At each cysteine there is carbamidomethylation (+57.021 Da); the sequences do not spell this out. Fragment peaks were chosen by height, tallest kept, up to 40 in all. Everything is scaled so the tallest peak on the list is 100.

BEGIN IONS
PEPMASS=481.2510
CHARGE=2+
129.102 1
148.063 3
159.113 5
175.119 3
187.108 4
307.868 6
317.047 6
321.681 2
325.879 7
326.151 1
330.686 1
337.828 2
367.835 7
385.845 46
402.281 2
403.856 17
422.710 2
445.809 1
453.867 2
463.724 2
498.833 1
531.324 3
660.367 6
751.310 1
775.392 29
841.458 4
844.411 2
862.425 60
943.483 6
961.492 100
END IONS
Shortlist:
1. VSDEEKVR (0.99)
PTMs: none | Molecular formula: C39H68N12O16 | Precursor mass error: -0.2 ppm | Backbone bonds with an ion: 6 of 7 | Protein match: F-actin-capping protein subunit alpha-1 (Capza1, P47753) | Residues: 8-15 | Protein's organism: Mus musculus | Residues the ladder does not order: K6-V7
What each peak is: 175.12 y(1)+, 402.28 y(3)+, 531.32 y(4)+, 660.37 y(5)+, 330.69 y(5)++, 775.39 y(6)+, 862.43 y(7)+, 187.11 b(2)+, 321.68 y(5)-H2O++, 844.41 y(7)-H2O+, 422.71 y(7)-H2O++, 159.11 a(2)+, 961.49 precursor+

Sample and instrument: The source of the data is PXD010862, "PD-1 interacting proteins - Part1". Species of origin: Mus musculus. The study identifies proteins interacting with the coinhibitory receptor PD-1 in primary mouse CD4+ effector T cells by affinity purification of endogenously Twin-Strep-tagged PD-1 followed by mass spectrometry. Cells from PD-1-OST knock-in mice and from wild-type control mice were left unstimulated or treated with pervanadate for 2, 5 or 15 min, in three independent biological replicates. Recorded for this sample: material: CD4+ effector T cells; extract: Strep-Tactin affinity purification of PD-1 complexes. The digestion used trypsin. The peptides were measured on Orbitrap Fusion Lumos. Fragment m/z values are singly charged equivalents where a charge could be assigned, and as recorded otherwise.